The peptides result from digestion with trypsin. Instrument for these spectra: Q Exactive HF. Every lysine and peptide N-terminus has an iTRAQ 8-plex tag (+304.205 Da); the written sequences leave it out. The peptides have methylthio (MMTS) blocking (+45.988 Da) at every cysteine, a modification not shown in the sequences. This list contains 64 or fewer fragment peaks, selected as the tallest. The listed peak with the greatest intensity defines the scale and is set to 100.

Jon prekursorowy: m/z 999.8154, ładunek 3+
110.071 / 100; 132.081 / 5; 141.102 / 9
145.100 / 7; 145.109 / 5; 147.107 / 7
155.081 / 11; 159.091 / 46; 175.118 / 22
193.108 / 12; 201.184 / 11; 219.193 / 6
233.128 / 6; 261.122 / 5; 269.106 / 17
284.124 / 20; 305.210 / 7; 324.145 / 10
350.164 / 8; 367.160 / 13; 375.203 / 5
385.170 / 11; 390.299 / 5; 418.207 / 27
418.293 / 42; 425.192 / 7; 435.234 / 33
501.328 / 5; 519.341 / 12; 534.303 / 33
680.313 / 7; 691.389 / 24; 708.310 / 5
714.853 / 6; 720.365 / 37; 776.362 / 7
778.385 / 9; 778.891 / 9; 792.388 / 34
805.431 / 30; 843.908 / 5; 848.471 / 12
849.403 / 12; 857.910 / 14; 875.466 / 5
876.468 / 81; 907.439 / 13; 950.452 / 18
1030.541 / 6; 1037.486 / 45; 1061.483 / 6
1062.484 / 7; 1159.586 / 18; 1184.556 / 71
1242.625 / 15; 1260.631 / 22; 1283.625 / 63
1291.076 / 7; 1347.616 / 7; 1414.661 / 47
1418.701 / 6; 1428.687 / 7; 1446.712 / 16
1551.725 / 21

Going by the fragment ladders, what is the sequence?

Precursor record: m/z 999.8154 | charge 3+ | neutral mass 2996.424 Da.

y-ion ladder, read starting at the C-terminus, from H2O plus a proton (19.018):
y1 175.118: +156.100 = R
y3 435.234: +260.116 = a gap that fits L/I + M(+15.99), or P + Y (order open)
y4 534.303: +99.069 = V
y(n) 720.365: +186.062 = a gap that fits W, or A + D, or E + G (order open)
y(n) 849.403: +129.038 = E
y(n) 950.452: +101.049 = T
y(n) 1037.486: +87.034 = S
y(n) 1184.556: +147.070 = F
y(n) 1283.625: +99.069 = V
y(n) 1414.661: +131.036 = M
y(n) 1551.725: +137.064 = H
Difference between MH+ and the last y ion: 1445.71 = unidentified residues

Start at 1.007 (a proton) and follow the b series from the N-terminus:
b1 418.293: +417.286 = L/I with the terminal +304.21
b2 519.341: +101.048 = T
b4 691.389: +172.048 = a gap that fits D + G (order open)
b5 805.431: +114.042 = N
b6 876.468: +71.037 = A
b8 1030.541: +154.073 = a gap that fits G + P (order open)
b9 1159.586: +129.045 = E
b10 1260.631: +101.045 = T
b11 1446.712: +186.081 = W

Partial sequence: LT<gap 172.048>NA<gap 154.073>ETWHMVFSTE<gap 186.062>V<gap 260.116>R. I and L are not distinguished.

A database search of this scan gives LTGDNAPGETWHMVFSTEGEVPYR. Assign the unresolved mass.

172.048: GD, 172.048 by calculation
154.073: PG, 154.074 by calculation
186.062: GE, 186.064 by calculation
260.116: PY, 260.116 by calculation
Its calculated mass is 2996.428 Da, and the precursor gives 2996.424.

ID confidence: 99%
Peak annotations: H immonium 110.07, int(PG) 155.08, W immonium 159.09, y1 175.12, int(PY-28) 233.13, int(PY) 261.12, int(HM) 269.11, int(PGE) 284.12, cleaved tag 305.21, int(WH) 324.15, int(PGET) 385.17, a1 390.30, y3-17 418.21, b1 418.29, int(TWH) 425.19, y3 435.23, b2-18 501.33, b2 519.34, y4 534.30, b4 691.39, int(PGETWH) 708.31, y6 720.37, y13^2+ 776.36, b12^2+ 792.39, b5 805.43, a6 848.47, y7 849.40, b13^2+ 857.91, b6 876.47, b14^2+ 907.44, y8 950.45, b8 1030.54, y9 1037.49, y18^2+ 1061.48, b9 1159.59, y10 1184.56, b10-18 1242.63, b10 1260.63, y11 1283.63, y12 1414.66, b11-18 1428.69, b11 1446.71, y13 1551.73